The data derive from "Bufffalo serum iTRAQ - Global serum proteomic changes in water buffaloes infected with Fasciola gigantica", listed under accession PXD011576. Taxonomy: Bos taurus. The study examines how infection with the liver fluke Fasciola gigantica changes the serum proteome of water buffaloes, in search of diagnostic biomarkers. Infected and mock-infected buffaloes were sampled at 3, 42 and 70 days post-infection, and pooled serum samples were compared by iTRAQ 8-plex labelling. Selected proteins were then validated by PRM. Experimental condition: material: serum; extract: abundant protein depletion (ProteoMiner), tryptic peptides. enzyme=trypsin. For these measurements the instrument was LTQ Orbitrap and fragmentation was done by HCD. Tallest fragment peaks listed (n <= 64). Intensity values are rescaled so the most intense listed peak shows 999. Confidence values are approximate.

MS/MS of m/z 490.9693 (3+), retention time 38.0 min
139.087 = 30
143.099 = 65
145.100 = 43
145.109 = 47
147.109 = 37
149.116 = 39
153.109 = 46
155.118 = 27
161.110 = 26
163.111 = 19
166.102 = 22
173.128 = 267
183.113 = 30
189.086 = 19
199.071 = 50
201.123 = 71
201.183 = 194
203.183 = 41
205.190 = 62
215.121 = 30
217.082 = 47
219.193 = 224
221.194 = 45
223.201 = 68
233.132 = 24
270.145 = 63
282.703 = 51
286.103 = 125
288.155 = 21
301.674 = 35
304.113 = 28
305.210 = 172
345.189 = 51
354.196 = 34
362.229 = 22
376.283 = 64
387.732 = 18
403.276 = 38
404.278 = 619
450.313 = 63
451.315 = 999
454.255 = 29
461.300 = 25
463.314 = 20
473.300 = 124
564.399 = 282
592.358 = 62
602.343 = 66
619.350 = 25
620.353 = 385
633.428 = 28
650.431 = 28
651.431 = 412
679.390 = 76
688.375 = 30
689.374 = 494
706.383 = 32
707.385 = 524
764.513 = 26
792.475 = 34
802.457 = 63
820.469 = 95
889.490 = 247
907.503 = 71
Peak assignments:
- 451.315: y1 +K(+304.21)
- 564.399: y2 +L
- 282.703: y2++
- 651.431: y3 +S
- 764.513: y4 +L
- 404.278: b1 +(+304.21)-V
- 620.353: b3 +SE
- 707.385: b4 +S
- 820.469: b5 +L
- 907.503: b6 +S
- 473.300: b2-H2O
- 602.343: b3-H2O
- 689.374: b4-H2O
- 802.457: b5-H2O
- 889.490: b6-H2O
- 376.283: a1
- 463.314: a2
- 592.358: a3
- 679.390: a4
- 792.475: a5
- 173.128: SL-CO internal
- 183.113: SL-H2O internal
- 189.086: SE-CO internal
- 199.071: SE-H2O internal
- 201.123: SL internal
- 217.082: SE internal
- 270.145: SLS-H2O internal
- 286.103: SES-H2O internal
- 288.155: SLS internal
- 304.113: SES internal
- 305.210: tag ion
Call: (+304.21)-VSESLSLK(+304.21) (99%)
PTMs: an iTRAQ 8-plex tag on the N-terminus and an iTRAQ 8-plex tag on K8; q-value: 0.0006; Organism: Bos taurus